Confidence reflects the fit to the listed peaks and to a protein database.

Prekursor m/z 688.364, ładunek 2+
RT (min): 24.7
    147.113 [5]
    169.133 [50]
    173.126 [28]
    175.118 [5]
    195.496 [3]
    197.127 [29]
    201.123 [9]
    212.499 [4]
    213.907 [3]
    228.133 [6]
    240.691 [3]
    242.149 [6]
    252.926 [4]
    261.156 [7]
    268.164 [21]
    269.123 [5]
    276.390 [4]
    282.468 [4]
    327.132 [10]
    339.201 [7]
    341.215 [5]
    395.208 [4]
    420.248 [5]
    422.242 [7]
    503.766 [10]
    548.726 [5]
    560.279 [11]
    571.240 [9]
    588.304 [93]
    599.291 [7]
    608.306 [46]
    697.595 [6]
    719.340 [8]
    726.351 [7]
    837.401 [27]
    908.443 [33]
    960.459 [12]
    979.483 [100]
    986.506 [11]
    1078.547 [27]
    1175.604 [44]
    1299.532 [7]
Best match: TVPVAATQPSYNK
Certainty: confident
Could also be: none
Calculated mass: 1374.7143 Da
Bond coverage: 8 of 12
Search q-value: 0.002
Peptide ends: one end was not made by the enzyme
Order taken from the database: T1-V2, T7-Q8, P9-Y11
Fragment annotation: 147.113 is y1, 169.133 is internal VP-CO, 173.126 is a2, 197.127 is internal VP, 201.123 is b2, 242.149 is internal VAA, 261.156 is y2, 268.164 is internal PVA, 339.201 is internal PVAA, 588.304 is y11++, 608.306 is y5, 719.340 is y6-NH3, 837.401 is y7, 908.443 is y8, 979.483 is y9, 1078.547 is y10, 1175.604 is y11

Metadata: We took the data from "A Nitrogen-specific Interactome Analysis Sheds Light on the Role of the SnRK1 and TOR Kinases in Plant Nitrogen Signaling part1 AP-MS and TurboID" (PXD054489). organism=Arabidopsis thaliana. The sample: strain: PSB-D cell culture; material: cell suspension culture cells. Proteolysis was carried out with trypsin. The experiment used Q Exactive as its mass spectrometer.